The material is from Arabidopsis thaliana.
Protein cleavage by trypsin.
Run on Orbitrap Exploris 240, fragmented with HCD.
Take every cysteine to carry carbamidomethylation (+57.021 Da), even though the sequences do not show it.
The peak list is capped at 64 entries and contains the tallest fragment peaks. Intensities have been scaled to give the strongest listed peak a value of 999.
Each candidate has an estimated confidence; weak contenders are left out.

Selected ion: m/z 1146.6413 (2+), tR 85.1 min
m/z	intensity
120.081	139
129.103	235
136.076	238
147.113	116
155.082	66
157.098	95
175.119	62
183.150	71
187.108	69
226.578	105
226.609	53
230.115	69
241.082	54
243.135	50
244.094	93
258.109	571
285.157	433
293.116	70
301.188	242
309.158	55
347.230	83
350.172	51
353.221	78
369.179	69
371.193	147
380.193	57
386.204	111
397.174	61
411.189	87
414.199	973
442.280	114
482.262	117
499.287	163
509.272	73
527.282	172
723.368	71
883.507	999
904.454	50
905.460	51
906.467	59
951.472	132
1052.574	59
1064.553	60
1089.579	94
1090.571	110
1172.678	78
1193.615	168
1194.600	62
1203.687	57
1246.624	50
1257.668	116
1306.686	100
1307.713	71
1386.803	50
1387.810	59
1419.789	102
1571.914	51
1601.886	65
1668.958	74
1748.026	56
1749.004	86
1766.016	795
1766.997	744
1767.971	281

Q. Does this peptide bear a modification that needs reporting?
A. No.

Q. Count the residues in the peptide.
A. Peptide length = 21 residues.

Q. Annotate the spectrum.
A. 147.113 = y1 | 347.230 = y3 | 1172.678 = y10 | 1386.803 = y12 | 1571.914 = y14 | 1668.958 = y15 | 1766.016 = y16 | 883.507 = y16++ | 157.098 = b2 | 285.157 = b3 | 414.199 = b4 | 527.282 = b5 | 906.467 = b9 | 397.174 = b4-NH3 | 509.272 = b5-H2O | 129.103 = a2 | 386.204 = a4 | 499.287 = a5 | 230.115 = int QE-CO | 243.135 = int EI | 258.109 = int QE | 309.158 = int PPN | 371.193 = int QEI | 380.193 = int PPNA | 1387.810 = y12 iso1

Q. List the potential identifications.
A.
- GVQEIPPNATIELDIELLSIK (prob. 99%)

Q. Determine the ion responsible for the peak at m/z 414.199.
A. What appears at m/z 414.199 is b4, namely the first 4 residues (GVQE), charge 1+.